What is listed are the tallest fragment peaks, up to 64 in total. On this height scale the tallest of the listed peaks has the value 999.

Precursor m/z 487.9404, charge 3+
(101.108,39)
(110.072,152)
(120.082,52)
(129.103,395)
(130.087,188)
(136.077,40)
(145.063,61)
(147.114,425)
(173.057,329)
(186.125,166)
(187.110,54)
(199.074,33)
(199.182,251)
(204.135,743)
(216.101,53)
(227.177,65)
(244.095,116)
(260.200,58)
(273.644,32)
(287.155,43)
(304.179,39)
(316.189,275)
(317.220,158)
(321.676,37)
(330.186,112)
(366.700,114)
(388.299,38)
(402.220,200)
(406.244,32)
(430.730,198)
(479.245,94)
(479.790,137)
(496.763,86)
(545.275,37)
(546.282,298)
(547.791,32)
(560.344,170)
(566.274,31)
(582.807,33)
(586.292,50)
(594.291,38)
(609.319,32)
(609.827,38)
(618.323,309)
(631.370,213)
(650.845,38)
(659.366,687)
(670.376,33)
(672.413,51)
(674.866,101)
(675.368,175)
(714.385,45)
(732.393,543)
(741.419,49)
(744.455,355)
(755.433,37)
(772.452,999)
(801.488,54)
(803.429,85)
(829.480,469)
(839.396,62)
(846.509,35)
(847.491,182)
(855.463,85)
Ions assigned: y1 at 147.114; y2 at 260.200; y6 at 670.376; y7 at 741.419; y8 at 855.463; y9^2+ at 496.763; y11^2+ at 582.807; y12^2+ at 618.323; y13^2+ at 674.866; b2 at 227.177; b6^2+ at 304.179; y1-H2O at 129.103; y1-NH3 at 130.087; y12-H2O^2+ at 609.319; a2 at 199.182; imm(K) at 101.108; imm(H) at 110.072
Proposed sequence: LLAATHNAMAAHLK, probability 0.99
Mods: none | Precursor mass error: +4.9 ppm | Bonds covered: 9 of 13 | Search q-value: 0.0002 | Source protein: Dihydrolipoyl dehydrogenase (C3Y92_06225, A0A4P6HIH4) | Observed mass: 1460.799 Da | Stretches of unproven order: A4-T5, M9-H12
Further peaks fit a co-eluting peptide: FRQNLLGK (2+), giving y2 at 204.135; y3 at 317.220; b4 at 546.282; b5 at 659.366; y6 at 672.413; b6 at 772.452; b7 at 829.480

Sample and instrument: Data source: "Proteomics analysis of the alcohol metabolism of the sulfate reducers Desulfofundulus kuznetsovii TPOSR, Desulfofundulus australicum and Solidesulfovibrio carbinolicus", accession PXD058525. Experimental condition: material: cells; genotype: wild type; treatment: electron donor: ethanol; dose: 20 mM; medium: sulfate basal medium with cobalt and vitamin B12; time: mid-exponential phase. Protease: trypsin. The fragmentation method was HCD, and the measurements were made on Orbitrap Exploris 480.